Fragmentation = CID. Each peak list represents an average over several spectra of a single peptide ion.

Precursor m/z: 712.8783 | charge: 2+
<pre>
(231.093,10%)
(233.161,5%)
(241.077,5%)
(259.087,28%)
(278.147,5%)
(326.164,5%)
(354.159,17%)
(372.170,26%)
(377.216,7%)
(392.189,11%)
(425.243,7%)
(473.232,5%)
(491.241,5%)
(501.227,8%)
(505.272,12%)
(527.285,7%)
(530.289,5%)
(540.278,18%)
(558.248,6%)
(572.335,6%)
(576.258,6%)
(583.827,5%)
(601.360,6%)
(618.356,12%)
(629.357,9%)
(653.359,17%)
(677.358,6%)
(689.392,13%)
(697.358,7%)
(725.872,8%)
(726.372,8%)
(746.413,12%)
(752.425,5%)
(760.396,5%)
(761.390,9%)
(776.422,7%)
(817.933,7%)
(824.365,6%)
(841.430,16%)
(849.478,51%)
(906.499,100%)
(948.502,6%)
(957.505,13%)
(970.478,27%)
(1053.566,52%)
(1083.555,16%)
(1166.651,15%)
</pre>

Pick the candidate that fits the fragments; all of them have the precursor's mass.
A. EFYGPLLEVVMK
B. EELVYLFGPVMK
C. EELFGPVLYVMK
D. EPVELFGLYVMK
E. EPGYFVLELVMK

Answer: C
Matched fragment ions of the b and y series: 2 for A, 8 for B, 15 for C, 5 for D and 2 for E.

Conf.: secure
Interpreted peaks:
y2 278.147
y3 377.216
y4 540.278
y5 653.359
y6 752.425
y7 849.478
y7 2+ 425.243
y8 906.499
y9 1053.566
y9 2+ 527.285
y10 1166.651
y10 2+ 583.827
b2 259.087
b3 372.170
b5 576.258
b2-H2O 241.077
b3-H2O 354.159
b4-H2O 501.227
b5-H2O 558.248
a2 231.093
internal-PVLYV 572.335